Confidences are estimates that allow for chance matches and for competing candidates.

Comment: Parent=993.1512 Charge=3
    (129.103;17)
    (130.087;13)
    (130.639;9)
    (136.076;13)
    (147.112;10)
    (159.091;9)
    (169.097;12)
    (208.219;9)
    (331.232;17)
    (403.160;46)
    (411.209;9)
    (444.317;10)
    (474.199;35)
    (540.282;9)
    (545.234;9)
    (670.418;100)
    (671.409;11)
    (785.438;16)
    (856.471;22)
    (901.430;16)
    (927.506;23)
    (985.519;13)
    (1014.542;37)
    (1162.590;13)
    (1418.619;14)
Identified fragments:
- 147.11: y1
- 331.23: y3
- 444.32: y4
- 670.42: y6
- 785.44: y7
- 856.47: y8
- 927.51: y9
- 1014.54: y10
- 403.16: b3
- 474.20: b4
- 545.23: b5
- 901.43: b8
- 129.10: y1-H2O
- 130.09: y1-NH3
- 136.08: imm Y
Ranked matches:
1. (pyro)-QQYAADKLTASEELGDLM(ox)SAADPELAIK, 0.90
Modified residues: cyclisation to pyroglutamate on the N-terminus and oxidation on M18; Chemical formula: C128H205N31O48S; Precursor error: +1.5 ppm; Bonds covered: 12 of 27; Precursor neutral mass: 2976.432 Da; Order taken from the database: Q1-Y3, D6-L8, T9-M18, P23-E24, A26-I27

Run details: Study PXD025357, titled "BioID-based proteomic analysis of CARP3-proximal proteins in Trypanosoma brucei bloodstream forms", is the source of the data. The sample analysed here came from Trypanosoma brucei. Conditions of this sample: material: cells; time: bloodstream form. Proteolytic enzyme: trypsin. Instrument for these spectra: Q Exactive. These are deconvoluted peaks, so an ion of higher charge, the precursor included, can appear at its 1+ m/z.